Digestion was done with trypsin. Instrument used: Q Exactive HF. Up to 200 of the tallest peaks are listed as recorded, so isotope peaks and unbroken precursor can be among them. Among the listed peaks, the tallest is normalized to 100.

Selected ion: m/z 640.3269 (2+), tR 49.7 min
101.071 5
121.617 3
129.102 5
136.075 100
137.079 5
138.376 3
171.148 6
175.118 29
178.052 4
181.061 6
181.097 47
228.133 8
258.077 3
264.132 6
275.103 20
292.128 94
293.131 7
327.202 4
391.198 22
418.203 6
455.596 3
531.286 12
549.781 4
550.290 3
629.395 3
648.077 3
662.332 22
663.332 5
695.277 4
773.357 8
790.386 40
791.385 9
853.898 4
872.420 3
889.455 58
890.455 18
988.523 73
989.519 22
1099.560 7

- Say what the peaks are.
  175.118 y1 +R
418.203 y3 +QD
531.286 y4 +L
662.332 y5 +M
790.386 y6 +Q
889.455 y7 +V
988.523 y8 +V
292.128 b2 +YQ
391.198 b3 +V
773.357 y6-NH3
872.420 y7-NH3
1099.560 y9-NH3
275.103 b2-NH3
264.132 a2
228.133 internal QV
327.202 internal QVV
101.071 Imm-Q
136.075 Imm-Y
137.079 Imm-Y+i
293.131 b2+i
663.332 y5+i
791.385 y6+i
890.455 y7+i
989.519 y8+i

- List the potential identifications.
  YQVVQMLQDR (99%)

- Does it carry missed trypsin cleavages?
  There are none.

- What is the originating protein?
  Plasma membrane ATPase (ASPBRDRAFT_131155, A0A1L9UCL1), residues 687 to 696.

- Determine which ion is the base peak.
  Ion: Imm-Y. m/z: 136.075. Corresponds to the immonium ion of tyrosine.

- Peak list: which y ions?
  y1, y3, y4, y5, y6, y7 and y8.